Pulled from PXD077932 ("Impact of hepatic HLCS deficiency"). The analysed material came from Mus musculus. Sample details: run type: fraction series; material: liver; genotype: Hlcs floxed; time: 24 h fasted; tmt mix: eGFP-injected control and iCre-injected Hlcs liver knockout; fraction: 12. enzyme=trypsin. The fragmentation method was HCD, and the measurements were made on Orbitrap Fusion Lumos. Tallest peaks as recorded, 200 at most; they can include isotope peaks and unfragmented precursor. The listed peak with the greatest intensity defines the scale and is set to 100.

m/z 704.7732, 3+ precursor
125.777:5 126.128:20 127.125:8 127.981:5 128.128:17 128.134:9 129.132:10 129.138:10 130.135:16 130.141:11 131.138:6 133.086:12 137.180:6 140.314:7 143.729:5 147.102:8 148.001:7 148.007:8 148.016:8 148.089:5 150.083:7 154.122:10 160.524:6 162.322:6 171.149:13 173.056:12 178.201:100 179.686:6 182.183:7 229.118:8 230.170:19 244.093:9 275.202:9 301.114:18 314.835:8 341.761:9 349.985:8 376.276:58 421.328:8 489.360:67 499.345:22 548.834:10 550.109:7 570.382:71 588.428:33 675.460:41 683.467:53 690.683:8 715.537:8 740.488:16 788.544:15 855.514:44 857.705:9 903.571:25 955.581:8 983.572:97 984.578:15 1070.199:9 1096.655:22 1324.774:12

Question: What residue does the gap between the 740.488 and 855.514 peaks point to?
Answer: Taking the difference yields 115.026, in agreement with aspartate (D), residue mass 115.027.

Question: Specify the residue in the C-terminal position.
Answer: Lysine, i.e. K.

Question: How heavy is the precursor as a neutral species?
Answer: 2111.298 Da. Working: subtract the proton mass 1.00728 from the m/z, then multiply by 3.

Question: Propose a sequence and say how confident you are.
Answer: [+229.1629]-IGVAIGDQILDLSVIK[+229.1629]
Posterior probability: 0.99

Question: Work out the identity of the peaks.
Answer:
ion	m/z
tag reporter	126.13
tag reporter	127.13
tag reporter	128.13
tag reporter	128.13
tag reporter	129.13
tag reporter	129.14
tag reporter	130.14
tag reporter	130.14
tag reporter	131.14
internal GD	173.06
internal LD	229.12
tag ion	230.17
internal DQ	244.09
internal GDQ	301.11
y1+	376.28
y2+	489.36
b3+	499.35
b4+	570.38
y3+	588.43
y4+	675.46
b5+	683.47
b6+	740.49
y5+	788.54
b7+	855.51
y6+	903.57
a8+	955.58
b8+	983.57
b8+ 13C	984.58
b9+	1096.66
b11+	1324.77

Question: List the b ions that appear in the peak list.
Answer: b3, b4, b5, b6, b7, b8, b9 and b11.

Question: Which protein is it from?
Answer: Fumarylacetoacetase (Fah, P35505), residues 32 to 47.

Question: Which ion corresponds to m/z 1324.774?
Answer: Peak at m/z 1324.774, assigned b11+: the first 11 residues (IGVAIGDQILD), charge 1+.